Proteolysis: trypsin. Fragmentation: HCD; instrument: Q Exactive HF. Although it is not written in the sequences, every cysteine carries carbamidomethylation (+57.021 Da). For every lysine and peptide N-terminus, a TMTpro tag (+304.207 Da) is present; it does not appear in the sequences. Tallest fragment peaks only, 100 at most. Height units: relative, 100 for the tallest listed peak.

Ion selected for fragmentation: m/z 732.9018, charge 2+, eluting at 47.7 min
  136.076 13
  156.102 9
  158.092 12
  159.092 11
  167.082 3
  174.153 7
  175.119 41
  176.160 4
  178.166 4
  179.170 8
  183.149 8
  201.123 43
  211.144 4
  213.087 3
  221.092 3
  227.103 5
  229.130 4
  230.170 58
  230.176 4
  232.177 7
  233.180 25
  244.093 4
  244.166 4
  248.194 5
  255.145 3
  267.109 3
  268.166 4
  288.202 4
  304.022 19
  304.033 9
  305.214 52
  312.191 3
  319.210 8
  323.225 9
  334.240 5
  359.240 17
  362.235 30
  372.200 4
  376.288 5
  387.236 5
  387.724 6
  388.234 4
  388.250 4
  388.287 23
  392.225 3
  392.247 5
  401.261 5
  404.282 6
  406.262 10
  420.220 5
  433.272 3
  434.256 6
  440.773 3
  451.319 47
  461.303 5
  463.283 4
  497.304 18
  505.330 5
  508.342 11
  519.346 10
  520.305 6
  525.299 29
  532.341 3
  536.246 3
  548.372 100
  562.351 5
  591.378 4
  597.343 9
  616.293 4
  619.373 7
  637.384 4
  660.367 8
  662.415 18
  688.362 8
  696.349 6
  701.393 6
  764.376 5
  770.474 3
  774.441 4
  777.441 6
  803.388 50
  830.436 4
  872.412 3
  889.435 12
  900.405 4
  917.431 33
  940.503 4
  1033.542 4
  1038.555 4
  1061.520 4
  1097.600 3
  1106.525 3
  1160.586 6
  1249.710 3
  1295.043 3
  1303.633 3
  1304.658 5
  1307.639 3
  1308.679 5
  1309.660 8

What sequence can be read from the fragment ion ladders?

Precursor m/z = 732.9018, charge = 2+, neutral mass = 1463.789 Da.

Starting from water plus a proton (19.018), the y series reads from the C-terminus:
y1 451.319: +432.301 = K(+304.21)
y2 548.372: +97.053 = P
y3 662.415: +114.043 = N
y4 777.441: +115.026 = D
y5 940.503: +163.062 = Y
Step from the last y ion to MH+: 524.29 = a gap consistent with G + Y, after taking off the terminal +304.21

b series read N-terminus first; origin at a proton (1.007):
b1 362.235: +361.228 = G with the terminal +304.21
b2 525.299: +163.064 = Y
b3 688.362: +163.063 = Y
b4 803.388: +115.026 = D
b5 917.431: +114.043 = N
Spacing between the final b ion and MH+ minus water: 529.35 = a gap consistent with K(+304.21) + P

Peptide: GYYDNPK | calculated mass: 1463.791 Da.

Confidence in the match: 99%
Matched peaks:
136.076: imm Y
305.214: whole tag
334.240: a1+
362.235: b1+
451.319: y1+
497.304: a2+
525.299: b2+
548.372: y2+
660.367: a3+
662.415: y3+
688.362: b3+
777.441: y4+
803.388: b4+
889.435: a5+
900.405: b5-NH3+
917.431: b5+
940.503: y5+
Probable co-eluting peptide: QSDENLDLAR (2+, m/z 732.88): y1+ 175.119, y3+ 359.240, b2+ 520.305, y6+ 701.393, b4+ 764.376, y7+ 830.436, b7+ 1106.525